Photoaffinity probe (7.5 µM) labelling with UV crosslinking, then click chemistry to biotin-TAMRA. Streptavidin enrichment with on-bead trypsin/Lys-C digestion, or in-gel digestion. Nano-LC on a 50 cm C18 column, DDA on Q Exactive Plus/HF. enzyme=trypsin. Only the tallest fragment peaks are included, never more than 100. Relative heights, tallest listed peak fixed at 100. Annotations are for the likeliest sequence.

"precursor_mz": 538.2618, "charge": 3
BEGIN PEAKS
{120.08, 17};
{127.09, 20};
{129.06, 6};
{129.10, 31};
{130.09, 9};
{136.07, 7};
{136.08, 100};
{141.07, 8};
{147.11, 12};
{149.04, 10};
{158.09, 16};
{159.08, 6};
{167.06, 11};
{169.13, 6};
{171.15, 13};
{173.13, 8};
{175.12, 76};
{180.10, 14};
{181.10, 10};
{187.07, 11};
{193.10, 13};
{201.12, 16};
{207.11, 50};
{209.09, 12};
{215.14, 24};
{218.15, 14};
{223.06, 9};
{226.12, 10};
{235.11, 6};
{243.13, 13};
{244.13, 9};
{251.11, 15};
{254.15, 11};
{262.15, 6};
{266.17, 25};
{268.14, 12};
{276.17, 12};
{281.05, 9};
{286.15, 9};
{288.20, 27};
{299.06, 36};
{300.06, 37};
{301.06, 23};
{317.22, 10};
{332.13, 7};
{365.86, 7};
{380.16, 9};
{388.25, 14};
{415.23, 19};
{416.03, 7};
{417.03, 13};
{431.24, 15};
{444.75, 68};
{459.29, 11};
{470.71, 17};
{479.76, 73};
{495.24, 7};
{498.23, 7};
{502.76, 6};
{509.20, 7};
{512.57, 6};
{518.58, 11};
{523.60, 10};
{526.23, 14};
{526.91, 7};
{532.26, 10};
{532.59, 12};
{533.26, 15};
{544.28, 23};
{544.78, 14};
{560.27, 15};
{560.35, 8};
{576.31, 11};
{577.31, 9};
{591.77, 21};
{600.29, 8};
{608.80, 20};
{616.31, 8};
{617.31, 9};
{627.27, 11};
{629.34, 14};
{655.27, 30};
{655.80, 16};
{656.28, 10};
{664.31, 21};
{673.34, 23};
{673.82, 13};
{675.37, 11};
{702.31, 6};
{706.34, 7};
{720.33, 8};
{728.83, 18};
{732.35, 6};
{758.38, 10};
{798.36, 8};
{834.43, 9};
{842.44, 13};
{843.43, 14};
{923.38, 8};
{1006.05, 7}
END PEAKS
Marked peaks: 158.09 [y1-NH3], 175.12 [y1], 251.11 [b2-NH3], 268.14 [b2], 286.15 [y2-NH3], 380.16 [b3-NH3], 415.23 [y6²⁺], 431.24 [y3], 470.71 [b7²⁺], 479.76 [y7²⁺], 498.23 [a4], 509.20 [b4-NH3], 526.23 [b4], 532.26 [p-H2O³⁺], 532.59 [p-NH3³⁺], 544.28 [y8²⁺], 560.27 [y4], 591.77 [b9²⁺], 600.29 [y9-NH3²⁺], 608.80 [y9²⁺], 627.27 [a5], 655.27 [b5], 655.80 [b10²⁺], 664.31 [y10-H2O²⁺], 923.38 [b7-NH3]
Plausible peptides:
- [-17.0265]-QREEEERLEQQR	99%
Modifications: cyclisation to pyroglutamate on the N-terminus
Molecular formula: C64H105N23O26
Mass error: +2.1 ppm
Share of listed intensity explained: 31%
Cleavages seen: 10 of 11
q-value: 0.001
Species: Salpingoeca rosetta
Measured neutral mass: 1611.764 Da
Residues whose order the peaks leave open: Q1-R2